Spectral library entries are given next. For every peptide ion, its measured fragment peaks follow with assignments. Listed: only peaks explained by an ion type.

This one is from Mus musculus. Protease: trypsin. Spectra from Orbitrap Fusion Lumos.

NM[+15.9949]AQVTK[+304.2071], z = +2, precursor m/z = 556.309
191.08, 4 int. M[+15.9949]A-CO
198.09, 19 b2-CH4SO
200.10, 10 int. AQ
200.14, 2 int. QV-CO
219.08, 4 int. M[+15.9949]A
228.13, 1 int. QV
244.07, 2 b2-H2O
245.06, 24 b2-NH3
262.09, 100 b2
269.12, 25 b3-CH4SO
305.21, 18 whole tag
316.10, 9 b3-NH3
333.12, 27 b3
347.14, 6 int. M[+15.9949]AQ
397.18, 3 b4-CH4SO
444.15, 2 b4-NH3
451.32, 56 y1
461.18, 6 b4
534.36, 3 y2-H2O
552.37, 95 y2
633.42, 4 y3-H2O
651.43, 44 y3
761.48, 4 y4-H2O
762.47, 14 y4-NH3
779.49, 9 y4
850.53, 14 y5
Confidence: 0.99

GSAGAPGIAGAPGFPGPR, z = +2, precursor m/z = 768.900
120.08, 5 F immonium
141.07, 2 int. SA-H2O
145.06, 4 b2
155.08, 43 int. PG
158.09, 4 y1-NH3
159.08, 3 int. SA
171.11, 2 int. GI
175.12, 9 y1
185.13, 2 int. IA
198.09, 12 b3-H2O
200.10, 4 int. AGA
216.10, 6 b3
226.12, 6 int. GAP
242.15, 2 int. GIA
255.11, 7 b4-H2O
255.14, 10 y2-NH3
268.16, 24 int. PGI
273.12, 8 b4
283.14, 6 int. GAPG
326.15, 5 b5-H2O
339.20, 7 int. APGI
409.22, 38 y4-NH3
423.20, 2 b6-H2O
426.25, 24 y4
456.22, 3 int. PGFPG
467.26, 5 int. PGIAGA
573.31, 4 y5
630.34, 3 y6
710.36, 14 y7-NH3
727.39, 71 y7
798.42, 10 y8
855.44, 30 y9
856.45, 32 y9 M+1
926.48, 37 y10
927.48, 42 y10 M+1
1039.56, 12 y11
1096.59, 31 y12
1176.61, 2 y13-NH3
1193.64, 100 y13
Confidence: 0.99

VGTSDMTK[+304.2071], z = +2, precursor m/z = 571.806
157.10, 17 b2
240.13, 6 b3-H2O
258.14, 10 b3
286.10, 15 int. TSD-H2O
304.11, 12 int. TSD
305.21, 20 whole tag
327.17, 4 b4-H2O
361.14, 7 int. GTSD
442.19, 7 b5-H2O
451.32, 86 y1
460.20, 4 b5
534.36, 5 y2-H2O
552.37, 100 y2
665.40, 2 y3-H2O
683.41, 17 y3
798.43, 8 y4
885.47, 4 y5
1043.53, 4 y7
Confidence: 0.99